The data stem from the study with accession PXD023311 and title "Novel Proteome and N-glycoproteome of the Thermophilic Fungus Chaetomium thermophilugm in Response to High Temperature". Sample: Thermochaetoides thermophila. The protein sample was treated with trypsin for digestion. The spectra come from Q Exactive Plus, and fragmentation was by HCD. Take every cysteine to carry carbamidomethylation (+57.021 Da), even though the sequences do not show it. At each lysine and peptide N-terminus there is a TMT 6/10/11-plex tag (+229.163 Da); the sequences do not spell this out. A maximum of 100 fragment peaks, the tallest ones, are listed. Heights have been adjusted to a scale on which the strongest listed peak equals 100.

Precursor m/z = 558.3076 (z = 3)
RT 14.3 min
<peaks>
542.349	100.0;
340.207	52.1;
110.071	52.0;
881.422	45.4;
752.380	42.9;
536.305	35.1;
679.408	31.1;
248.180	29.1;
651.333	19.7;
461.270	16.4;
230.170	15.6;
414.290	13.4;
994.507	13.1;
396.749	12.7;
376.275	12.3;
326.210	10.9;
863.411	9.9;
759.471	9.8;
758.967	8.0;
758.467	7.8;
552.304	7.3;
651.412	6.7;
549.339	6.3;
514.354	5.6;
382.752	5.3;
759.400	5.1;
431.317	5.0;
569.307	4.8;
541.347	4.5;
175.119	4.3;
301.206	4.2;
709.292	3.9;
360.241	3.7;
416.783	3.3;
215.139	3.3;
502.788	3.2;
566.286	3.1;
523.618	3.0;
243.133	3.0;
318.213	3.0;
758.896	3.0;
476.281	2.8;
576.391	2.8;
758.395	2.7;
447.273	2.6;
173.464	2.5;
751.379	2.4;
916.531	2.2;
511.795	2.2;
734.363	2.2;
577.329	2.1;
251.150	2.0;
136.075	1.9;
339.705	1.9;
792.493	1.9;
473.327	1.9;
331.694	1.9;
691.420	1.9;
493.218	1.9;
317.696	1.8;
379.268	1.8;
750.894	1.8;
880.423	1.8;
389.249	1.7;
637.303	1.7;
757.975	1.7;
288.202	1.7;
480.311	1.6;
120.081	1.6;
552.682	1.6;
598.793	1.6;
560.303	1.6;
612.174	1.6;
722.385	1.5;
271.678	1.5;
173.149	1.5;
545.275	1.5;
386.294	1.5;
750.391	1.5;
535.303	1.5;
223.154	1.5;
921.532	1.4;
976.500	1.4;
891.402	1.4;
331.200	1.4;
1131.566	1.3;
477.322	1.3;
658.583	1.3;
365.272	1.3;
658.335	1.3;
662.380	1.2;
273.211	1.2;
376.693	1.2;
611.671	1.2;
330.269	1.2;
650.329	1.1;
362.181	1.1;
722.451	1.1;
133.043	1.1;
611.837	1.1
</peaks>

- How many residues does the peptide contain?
  Residue count: 10.

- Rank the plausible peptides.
  ALQHLETDCK
P(correct): 0.99

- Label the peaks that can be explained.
  - 110.071: H immonium
- 133.043: C(cam) immonium
- 215.139: int LE-CO
- 223.154: int HL-CO
- 230.170: cleaved tag
- 243.133: int LE
- 251.150: int HL
- 273.211: a1
- 301.206: b1
- 331.200: b4-H2O++
- 331.694: b4-NH3++
- 340.207: b4++
- 376.275: y1
- 376.693: y4++
- 386.294: a2
- 396.749: b5++
- 414.290: b2
- 461.270: b6++
- 502.788: b7-H2O++
- 511.795: b7++
- 514.354: a3
- 536.305: y2
- 542.349: b3
- 552.304: precursor-H2O+++
- 560.303: b8-H2O++
- 566.286: y7++
- 569.307: b8++
- 651.333: y3
- 651.412: a4
- 662.380: b4-NH3
- 679.408: b4
- 734.363: y4-H2O
- 752.380: y4
- 792.493: b5
- 863.411: y5-H2O
- 881.422: y5
- 921.532: b6
- 976.500: y6-H2O
- 994.507: y6
- 1131.566: y7